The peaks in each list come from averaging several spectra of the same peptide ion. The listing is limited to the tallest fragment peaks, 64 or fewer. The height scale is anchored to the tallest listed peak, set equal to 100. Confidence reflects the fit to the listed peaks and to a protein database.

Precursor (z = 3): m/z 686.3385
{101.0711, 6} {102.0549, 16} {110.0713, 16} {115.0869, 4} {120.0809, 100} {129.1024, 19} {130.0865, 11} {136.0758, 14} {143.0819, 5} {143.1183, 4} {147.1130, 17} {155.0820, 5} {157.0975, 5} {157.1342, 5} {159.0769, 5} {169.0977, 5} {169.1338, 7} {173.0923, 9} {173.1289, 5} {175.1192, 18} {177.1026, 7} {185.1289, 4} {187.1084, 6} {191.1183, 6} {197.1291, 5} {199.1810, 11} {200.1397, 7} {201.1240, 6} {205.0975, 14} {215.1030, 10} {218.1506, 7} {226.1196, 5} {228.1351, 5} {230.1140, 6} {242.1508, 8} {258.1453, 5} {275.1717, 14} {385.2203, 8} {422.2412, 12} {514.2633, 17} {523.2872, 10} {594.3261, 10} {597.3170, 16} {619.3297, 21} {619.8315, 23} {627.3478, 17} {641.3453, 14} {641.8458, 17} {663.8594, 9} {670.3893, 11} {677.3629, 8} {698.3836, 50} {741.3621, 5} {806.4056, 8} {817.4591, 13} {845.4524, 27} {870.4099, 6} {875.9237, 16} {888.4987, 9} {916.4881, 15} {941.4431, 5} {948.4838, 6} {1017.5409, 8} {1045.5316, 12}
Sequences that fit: {"RIDEIAFAEAAEM[+15.9949]ATFGAK": 0.99}
Elemental formula: C90H141N23O30S | Theoretical neutral mass: 2055.9935 Da | Intensity explained: 66% | Bond coverage: 16 of 18 | From protein: Lysine-sensitive aspartokinase 3 (lysC, P08660) | Order taken from the database: R1-D3
Fragment annotation:
* 120.0809 = imm F
* 698.3836 = b6
* 845.4524 = b7
* 129.1024 = y1-H2O
* 627.3478 = b5
* 514.2633 = b4
* 147.1130 = y1
* 102.0549 = imm E
* 916.4881 = b8
* 275.1717 = y3
* 205.0975 = internal-FG
* 817.4591 = a7
* 1045.5316 = b9
* 422.2412 = y4
* 670.3893 = a6
* 130.0865 = y1-NH3
* 523.2872 = y5
* 594.3261 = y6
* 173.0923 = internal-AT
* 888.4987 = a8
* 385.2203 = b3
* 677.3629 = y7-CH4SO
* 1017.5409 = a9
* 806.4056 = y8-CH4SO
* 177.1026 = internal-FG-CO
* 200.1397 = y2-H2O
* 218.1506 = y2
* 870.4099 = y8
* 948.4838 = y10-CH4SO
* 201.1240 = y2-NH3
* 155.0820 = internal-AT-H2O
* 941.4431 = y9
* 258.1453 = y3-NH3
* 741.3621 = y7
* 157.1342 = internal-IA-CO
* 143.0819 = internal-AA
* 185.1289 = internal-IA
* 115.0869 = internal-AA-CO

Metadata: The sample was obtained from Escherichia coli. Precursors were fragmented using HCD.